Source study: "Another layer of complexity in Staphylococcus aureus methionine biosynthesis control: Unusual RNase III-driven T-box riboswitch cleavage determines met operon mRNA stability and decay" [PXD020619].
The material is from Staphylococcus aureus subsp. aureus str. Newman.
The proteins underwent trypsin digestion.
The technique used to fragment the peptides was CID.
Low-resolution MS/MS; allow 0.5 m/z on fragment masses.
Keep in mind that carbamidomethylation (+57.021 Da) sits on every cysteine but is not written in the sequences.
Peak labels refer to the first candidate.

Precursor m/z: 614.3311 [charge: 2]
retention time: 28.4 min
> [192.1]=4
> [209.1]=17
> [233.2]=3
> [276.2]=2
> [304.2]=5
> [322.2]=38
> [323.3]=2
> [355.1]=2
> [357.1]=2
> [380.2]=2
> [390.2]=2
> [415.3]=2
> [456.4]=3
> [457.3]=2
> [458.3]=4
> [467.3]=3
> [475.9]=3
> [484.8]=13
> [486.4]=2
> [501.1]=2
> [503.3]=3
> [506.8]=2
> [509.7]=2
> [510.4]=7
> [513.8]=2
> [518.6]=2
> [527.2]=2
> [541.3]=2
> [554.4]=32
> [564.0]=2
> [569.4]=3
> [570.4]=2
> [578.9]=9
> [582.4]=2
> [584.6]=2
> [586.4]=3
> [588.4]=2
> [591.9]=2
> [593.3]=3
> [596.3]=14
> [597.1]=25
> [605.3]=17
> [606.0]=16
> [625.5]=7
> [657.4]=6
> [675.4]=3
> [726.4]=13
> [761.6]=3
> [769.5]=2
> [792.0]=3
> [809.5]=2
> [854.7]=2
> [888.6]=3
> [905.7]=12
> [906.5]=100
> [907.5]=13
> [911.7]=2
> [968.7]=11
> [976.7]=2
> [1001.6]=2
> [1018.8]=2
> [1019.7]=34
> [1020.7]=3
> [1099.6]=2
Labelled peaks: {"b2-NH3": 192.1, "b2": 209.1, "b3-H2O": 304.2, "b3": 322.2, "y4": 467.3, "y9^2+": 510.4, "y10^2+": 578.9, "y5": 596.3, "precursor-H2O^2+": 605.3, "y7": 809.5, "y8": 906.5, "y8 M+1": 907.5, "y9-H2O": 1001.6, "y9": 1019.7, "y9 M+1": 1020.7}
Best hit: AHLPVNENTPK(+8), very high, 99%
Modifications: a heavy SILAC label on K11; Chemical formula: C47[13C]6H86N14[15N]2O17; Calculated mass: 1226.6499 Da; Taxon: Staphylococcus aureus; Observed mass: 1226.648 Da; Residues whose order the peaks leave open: V5-N6, N8-K11